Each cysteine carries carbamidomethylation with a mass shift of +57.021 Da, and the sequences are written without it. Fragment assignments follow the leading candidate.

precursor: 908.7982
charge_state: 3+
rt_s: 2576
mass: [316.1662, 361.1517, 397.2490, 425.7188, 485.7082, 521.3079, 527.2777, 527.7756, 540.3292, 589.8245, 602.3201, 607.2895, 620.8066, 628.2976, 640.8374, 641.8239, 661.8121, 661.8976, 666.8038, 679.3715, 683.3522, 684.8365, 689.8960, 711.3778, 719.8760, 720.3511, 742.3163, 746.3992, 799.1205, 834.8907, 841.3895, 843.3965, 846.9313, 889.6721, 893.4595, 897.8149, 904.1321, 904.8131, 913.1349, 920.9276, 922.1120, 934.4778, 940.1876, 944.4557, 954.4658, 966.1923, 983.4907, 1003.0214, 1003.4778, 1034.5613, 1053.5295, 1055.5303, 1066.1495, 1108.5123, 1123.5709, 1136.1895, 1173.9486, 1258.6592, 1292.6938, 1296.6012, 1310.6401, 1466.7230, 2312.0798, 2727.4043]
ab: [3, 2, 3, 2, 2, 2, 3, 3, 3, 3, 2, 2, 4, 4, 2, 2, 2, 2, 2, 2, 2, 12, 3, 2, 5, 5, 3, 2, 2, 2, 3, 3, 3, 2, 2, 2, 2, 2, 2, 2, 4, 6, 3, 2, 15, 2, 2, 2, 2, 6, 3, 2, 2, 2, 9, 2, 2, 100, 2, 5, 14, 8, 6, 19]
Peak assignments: 720.3511 [y7] | 934.4778 [y9] | 1258.6592 [y13] | 679.3715 [y14++] | 742.3163 [b6] | 841.3895 [b7] | 954.4658 [b8] | 1053.5295 [b9] | 527.2777 [b9++] | 1310.6401 [b12] | 1466.7230 [b14] | 1003.0214 [b20++] | 527.7756 [b9++ 13C]
Interpretation: FHEQEAVIVADAGVPGAVTIATNMAGR
Estimated confidence: fairly high
Next best: none
PTMs: none | Share of listed intensity explained: 50% | Bonds covered: 9 of 26 | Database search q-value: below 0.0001 | Species: Caulobacter vibrioides | Precursor neutral mass: 2723.373 Da

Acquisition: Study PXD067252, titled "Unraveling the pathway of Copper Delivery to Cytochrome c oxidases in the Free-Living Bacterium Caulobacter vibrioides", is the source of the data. Species: Caulobacter vibrioides NA1000. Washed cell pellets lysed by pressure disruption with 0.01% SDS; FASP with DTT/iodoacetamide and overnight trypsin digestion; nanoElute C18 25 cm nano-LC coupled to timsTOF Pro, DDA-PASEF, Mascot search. Experimental condition: strain: NA1000; material: whole cells. Protease used: trypsin. The mass spectrometer used for acquisition was timsTOF Pro.